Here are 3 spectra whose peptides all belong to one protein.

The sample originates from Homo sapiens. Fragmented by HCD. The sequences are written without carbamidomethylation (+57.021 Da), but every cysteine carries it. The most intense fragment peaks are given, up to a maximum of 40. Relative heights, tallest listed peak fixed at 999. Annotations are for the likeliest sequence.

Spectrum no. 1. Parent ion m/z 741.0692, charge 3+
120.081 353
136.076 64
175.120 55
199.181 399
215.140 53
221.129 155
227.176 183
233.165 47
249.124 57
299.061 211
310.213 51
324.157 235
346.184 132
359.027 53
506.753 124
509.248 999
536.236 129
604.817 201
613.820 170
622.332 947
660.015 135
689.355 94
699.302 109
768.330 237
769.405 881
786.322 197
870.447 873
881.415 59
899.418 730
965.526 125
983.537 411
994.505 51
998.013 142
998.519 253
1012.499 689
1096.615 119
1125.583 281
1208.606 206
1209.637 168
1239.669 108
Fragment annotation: imm F (120.081), imm Y (136.076), y1 (175.120), a2 (199.181), int(LT) (215.140), int(TF-CO) (221.129), b2 (227.176), int(TF) (249.124), int(PPE) (324.157), y3 (346.184), y4 (509.248), int(PPEPD) (536.236), y5 (622.332), int(PDYSLL) (689.355), int(PPEPDY) (699.302), y6 (769.405), y7 (870.447), y8-H2O (965.526), y8 (983.537), y17++ (998.013), y17++ iso1 (998.519), b9 (1012.499), y9 (1096.615), b10 (1125.583)
Hits:
1. LLPPEPDYSLLLTFIYNGR, 0.99

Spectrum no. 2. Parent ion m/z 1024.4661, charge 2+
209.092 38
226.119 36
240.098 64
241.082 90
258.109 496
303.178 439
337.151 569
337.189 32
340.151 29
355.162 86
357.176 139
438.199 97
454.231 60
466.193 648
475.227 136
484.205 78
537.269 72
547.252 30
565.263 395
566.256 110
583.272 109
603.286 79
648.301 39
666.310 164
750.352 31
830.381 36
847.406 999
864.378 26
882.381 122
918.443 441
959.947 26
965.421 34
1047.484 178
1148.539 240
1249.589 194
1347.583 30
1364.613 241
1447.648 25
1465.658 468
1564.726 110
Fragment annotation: b2-H2O (209.092), int(PQ) (226.119), int(QE-H2O) (240.098), int(QE) (258.109), y2 (303.178), b3-H2O (337.151), b3 (355.162), int(QEV) (357.176), int(PQEV) (454.231), b4-H2O (466.193), y4 (475.227), b4 (484.205), b5-H2O (565.263), b5 (583.272), y5 (603.286), b6-H2O (666.310), y6 (750.352), y7-NH3 (830.381), y7 (847.406), b8-H2O (882.381), y8 (918.443), y17++ (959.947), y9 (1047.484), y10 (1148.539), y11 (1249.589), y12-NH3 (1347.583), y12 (1364.613), y13-H2O (1447.648), y13 (1465.658), y14 (1564.726)
Hits:
1. EPQEVTDTTEAPFQGDQR, 0.99

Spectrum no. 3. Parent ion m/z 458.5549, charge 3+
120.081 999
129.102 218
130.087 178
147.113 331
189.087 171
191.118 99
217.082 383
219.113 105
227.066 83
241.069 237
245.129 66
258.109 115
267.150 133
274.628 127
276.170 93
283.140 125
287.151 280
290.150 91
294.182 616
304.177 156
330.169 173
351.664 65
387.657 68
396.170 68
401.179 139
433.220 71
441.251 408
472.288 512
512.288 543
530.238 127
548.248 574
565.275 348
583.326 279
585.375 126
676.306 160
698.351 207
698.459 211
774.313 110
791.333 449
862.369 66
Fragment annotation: imm F (120.081), y1-H2O (129.102), y1-NH3 (130.087), y1 (147.113), int(AF-CO) (191.118), int(AF) (219.113), int(DAA) (258.109), b4++ (274.628), y2-H2O (276.170), b2-NH3 (287.151), int(AAF) (290.150), y2 (294.182), b2 (304.177), b6-NH3++ (387.657), b6++ (396.170), int(RED) (401.179), b3 (433.220), y3 (441.251), y4 (512.288), b4-H2O (530.238), b4 (548.248), y5 (583.326), b5 (676.306), y6 (698.351), b6-NH3 (774.313), b6 (791.333), b7 (862.369)
Hits:
1. FREDQDAAFFK, 0.99

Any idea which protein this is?
Interferon regulatory factor 9 (IRF9, Q00978).

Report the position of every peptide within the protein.
FREDQDAAFFK (50-60), EPQEVTDTTEAPFQGDQR (189-206), LLPPEPDYSLLLTFIYNGR (211-229).

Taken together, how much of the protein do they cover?
48 out of 393 residues (12%).